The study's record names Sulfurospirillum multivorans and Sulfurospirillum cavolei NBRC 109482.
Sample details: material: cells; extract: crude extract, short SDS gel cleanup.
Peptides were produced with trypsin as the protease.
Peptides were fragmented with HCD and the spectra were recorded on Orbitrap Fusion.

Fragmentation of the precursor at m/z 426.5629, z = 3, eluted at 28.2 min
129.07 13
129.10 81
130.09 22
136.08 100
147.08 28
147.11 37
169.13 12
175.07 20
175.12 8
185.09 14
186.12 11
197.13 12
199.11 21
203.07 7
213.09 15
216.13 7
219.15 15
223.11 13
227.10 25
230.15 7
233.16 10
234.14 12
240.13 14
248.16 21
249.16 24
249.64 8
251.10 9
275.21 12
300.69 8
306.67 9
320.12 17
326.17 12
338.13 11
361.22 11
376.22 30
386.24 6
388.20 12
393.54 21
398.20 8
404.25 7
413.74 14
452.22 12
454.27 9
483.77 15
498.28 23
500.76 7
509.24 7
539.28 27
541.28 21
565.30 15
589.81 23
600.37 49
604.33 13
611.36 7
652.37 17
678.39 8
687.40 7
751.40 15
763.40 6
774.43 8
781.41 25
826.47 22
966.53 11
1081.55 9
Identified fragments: 147.11 is y1, 248.16 is y2, 376.22 is y4, 539.28 is y5, 652.37 is y6, 781.41 is y7, 966.53 is y9, 483.77 is y9++, 1081.55 is y10, 541.28 is y10++, 589.81 is y11++, 393.54 is y11+++, 197.13 is b2, 129.10 is y1-H2O, 130.09 is y1-NH3, 230.15 is y2-H2O, 763.40 is y7-H2O, 240.13 is b5-H2O++, 169.13 is a2, 398.20 is int(PDGK), 136.08 is immonium Y
Proposed peptides:
1. VPDGKELYGATK | 99%
Formula: C57H92N14O19; Backbone bonds with an ion: 9 of 11; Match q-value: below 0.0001; Taxon: Sulfurospirillum multivorans; Measured neutral mass: 1276.667 Da; Residues the ladder does not order: G4-K5, G9-A10